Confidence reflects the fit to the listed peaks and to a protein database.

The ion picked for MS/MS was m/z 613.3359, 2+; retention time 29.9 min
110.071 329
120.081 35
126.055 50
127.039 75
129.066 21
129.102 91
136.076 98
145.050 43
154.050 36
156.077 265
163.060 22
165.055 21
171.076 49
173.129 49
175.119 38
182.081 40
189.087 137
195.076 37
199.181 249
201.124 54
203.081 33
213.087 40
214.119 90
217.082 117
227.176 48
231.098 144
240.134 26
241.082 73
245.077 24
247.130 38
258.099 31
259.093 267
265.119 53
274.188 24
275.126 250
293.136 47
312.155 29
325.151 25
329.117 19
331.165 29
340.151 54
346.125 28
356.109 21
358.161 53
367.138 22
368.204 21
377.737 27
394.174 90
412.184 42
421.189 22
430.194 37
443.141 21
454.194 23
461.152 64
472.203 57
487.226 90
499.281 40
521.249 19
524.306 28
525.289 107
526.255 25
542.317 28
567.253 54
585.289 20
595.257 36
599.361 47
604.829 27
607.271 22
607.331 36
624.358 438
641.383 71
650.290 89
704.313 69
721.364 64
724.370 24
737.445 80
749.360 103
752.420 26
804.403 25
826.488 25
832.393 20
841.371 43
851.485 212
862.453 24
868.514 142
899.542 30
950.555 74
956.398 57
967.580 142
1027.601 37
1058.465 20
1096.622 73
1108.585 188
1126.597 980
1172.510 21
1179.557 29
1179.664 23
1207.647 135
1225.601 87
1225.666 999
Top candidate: EEVNIPNRRV (confidence 0.99)
Modified residues: none
Monoisotopic mass: 1224.6575 Da
Precursor error: -0.2 ppm
Explained intensity: 37%
Bonds covered: 7 of 9
From protein: Methionine adenosyltransferase 2 subunit beta (MAT2B, Q9NZL9)
Protein's organism: Homo sapiens
Neutral mass: 1224.657 Da
Annotation: 1225.666 is prec, 624.358 is y5-NH3, 259.093 is b2, 851.485 is y7-NH3, 1108.585 is b9, 231.098 is a2, 967.580 is y8, 868.514 is y7, 737.445 is y6-NH3, 950.555 is y8-NH3, 241.082 is b2-H2O, 1096.622 is y9, 641.383 is y5, 472.203 is b4, 340.151 is b3-H2O, 358.161 is b3, 524.306 is internal PNRR, 604.829 is prec-NH3++, 377.737 is y6++, 274.188 is y2, 454.194 is b4-H2O, 368.204 is internal PNR, 585.289 is b5

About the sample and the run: Taxonomy: Homo sapiens. Which protease was used? None; the peptides were measured undigested. Spectra were acquired on orbitrap.